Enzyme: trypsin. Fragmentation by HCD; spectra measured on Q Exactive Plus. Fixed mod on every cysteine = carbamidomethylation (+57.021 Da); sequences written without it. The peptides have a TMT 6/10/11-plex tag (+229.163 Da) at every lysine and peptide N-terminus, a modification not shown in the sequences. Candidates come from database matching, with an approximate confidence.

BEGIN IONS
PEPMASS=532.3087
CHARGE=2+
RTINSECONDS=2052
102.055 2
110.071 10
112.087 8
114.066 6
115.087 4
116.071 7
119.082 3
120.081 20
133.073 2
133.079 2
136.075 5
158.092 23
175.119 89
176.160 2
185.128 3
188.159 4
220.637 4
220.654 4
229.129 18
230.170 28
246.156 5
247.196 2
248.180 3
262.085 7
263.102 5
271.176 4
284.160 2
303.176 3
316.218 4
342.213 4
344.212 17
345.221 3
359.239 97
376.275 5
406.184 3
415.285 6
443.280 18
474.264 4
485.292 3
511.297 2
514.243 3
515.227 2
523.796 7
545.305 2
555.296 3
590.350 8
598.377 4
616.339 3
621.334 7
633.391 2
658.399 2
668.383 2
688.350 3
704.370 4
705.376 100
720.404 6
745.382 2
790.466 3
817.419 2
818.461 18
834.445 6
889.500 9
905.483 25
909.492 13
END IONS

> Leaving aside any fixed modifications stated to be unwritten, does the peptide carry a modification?
Nope.

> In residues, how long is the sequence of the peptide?
It contains 7 residues.

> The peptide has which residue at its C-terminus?
Arginine, i.e. R.

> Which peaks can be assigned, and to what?
175.119 = y1 +R, 246.156 = y2 +A, 359.239 = y3 +I, 474.264 = y4 +D, 621.334 = y5 +F, 720.404 = y6 +V, 344.212 = b1 +N, 443.280 = b2 +V, 590.350 = b3 +F, 705.376 = b4 +D, 818.461 = b5 +I, 889.500 = b6 +A, 158.092 = y1-NH3, 229.129 = y2-NH3, 342.213 = y3-NH3, 688.350 = b4-NH3, 316.218 = a1, 415.285 = a2, 790.466 = a5, 523.796 = p-NH3++, 185.128 = int(IA), 263.102 = int(FD), 112.087 = immonium R-NH3, 120.081 = immonium F, 230.170 = tag ion

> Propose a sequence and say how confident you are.
NVFDIAR, probability 99%

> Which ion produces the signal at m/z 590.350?
m/z 590.350 = b3; the first 3 residues (NVF), charge 1+.